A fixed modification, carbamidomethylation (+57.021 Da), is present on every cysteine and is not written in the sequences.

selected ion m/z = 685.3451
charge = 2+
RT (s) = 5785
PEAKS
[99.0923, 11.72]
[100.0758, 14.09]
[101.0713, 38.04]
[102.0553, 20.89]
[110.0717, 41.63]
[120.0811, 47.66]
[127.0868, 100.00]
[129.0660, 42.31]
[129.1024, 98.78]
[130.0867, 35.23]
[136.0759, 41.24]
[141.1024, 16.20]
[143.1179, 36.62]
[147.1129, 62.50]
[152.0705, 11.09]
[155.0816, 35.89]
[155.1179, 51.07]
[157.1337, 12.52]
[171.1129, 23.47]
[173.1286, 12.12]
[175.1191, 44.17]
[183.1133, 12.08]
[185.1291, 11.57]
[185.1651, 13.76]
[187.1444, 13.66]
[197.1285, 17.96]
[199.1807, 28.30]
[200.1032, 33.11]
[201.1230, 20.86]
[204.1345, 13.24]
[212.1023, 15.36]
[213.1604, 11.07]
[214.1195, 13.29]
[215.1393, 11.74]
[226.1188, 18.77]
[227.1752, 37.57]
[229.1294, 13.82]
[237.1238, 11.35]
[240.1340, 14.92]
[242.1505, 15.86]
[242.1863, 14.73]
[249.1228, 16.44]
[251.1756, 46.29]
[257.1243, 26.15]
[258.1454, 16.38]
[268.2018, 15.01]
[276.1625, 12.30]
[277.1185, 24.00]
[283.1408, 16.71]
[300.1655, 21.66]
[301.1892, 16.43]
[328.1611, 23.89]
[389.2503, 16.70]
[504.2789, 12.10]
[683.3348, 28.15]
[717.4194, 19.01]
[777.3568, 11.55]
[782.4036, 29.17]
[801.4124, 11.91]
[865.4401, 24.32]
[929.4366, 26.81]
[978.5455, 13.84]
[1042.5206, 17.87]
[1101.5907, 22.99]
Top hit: GAAGALM[Dioxidation]VYDITR
Est. probability: 90%
Modifications: dioxidation on M7
Theoretical neutral mass: 1368.6708 Da
Precursor mass error: +3.6 ppm
Bonds covered: 9 of 12
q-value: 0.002
Measured neutral mass: 1368.676 Da
Peak labels:
- y1, 175.1191
- b2, 129.0660
- Imm-Y, 136.0759
- a2, 101.0713
- b3, 200.1032
- y7, 929.4366
- b4, 257.1243
- b5, 328.1611
- a5, 300.1655
- y8, 1042.5206
- y3, 389.2503
- int GAL, 242.1505
- a4, 229.1294
- y2, 276.1625
- y4, 504.2789

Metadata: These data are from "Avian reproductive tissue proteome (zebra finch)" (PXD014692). The origin of the sample is Taeniopygia guttata. Conditions of this sample: run type: fraction series; extract: RIPA buffer protein extract, SDS-PAGE in-gel tryptic digest. Digested with trypsin. MS instrument: Q Exactive | fragmentation: HCD.